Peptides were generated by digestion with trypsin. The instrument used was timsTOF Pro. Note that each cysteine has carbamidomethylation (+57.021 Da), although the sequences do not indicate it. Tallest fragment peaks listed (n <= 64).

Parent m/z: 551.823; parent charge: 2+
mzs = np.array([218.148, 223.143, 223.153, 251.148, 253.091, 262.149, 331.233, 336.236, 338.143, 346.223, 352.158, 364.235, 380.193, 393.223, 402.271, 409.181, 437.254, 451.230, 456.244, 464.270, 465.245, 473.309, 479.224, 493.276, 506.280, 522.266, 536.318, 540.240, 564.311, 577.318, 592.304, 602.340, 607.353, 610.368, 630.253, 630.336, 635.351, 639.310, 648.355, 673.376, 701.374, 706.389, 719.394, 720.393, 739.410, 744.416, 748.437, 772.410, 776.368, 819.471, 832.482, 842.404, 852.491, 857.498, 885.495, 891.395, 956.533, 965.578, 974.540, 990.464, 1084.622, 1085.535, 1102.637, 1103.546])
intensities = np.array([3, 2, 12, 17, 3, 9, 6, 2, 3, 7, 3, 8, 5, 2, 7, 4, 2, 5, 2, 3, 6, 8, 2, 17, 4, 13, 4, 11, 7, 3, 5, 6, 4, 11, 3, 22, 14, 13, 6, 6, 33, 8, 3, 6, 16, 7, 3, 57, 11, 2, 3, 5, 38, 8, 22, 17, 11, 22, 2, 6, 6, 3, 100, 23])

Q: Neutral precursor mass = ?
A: With 1.00728 as the proton mass, (m/z − 1.00728) × 2 = 1101.631 Da.

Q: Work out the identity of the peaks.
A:
218.148  y2+ +AK
331.233  y3+ +L
402.271  y4+ +A
473.309  y5+ +A
610.368  y6+ +H
739.410  y7+ +E
852.491  y8+ +I
965.578  y9+ +L
251.148  b2+ +HL
364.235  b3+ +I
493.276  b4+ +E
630.336  b5+ +H
701.374  b6+ +A
772.410  b7+ +A
885.495  b8+ +L
956.533  b9+ +A
346.223  b3-H2O+
223.153  a2+
336.236  a3+
602.340  a5+
673.376  a6+
744.416  a7+
857.498  a8+
1102.637  prec+
338.143  EHA internal
380.193  IEH internal
393.223  HAAL internal
409.181  EHAA internal
451.230  IEHA internal

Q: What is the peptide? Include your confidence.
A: HLIEHAALAK
Probability correct: 0.99
Other candidates: n/a
Another precursor seems to contribute: AAELAAAPPHR/2 at m/z 552.30, with b5+ 456.244, y4+ 506.280, y5+ 577.318, y6+ 648.355, y7+ 719.394, y8+ 832.482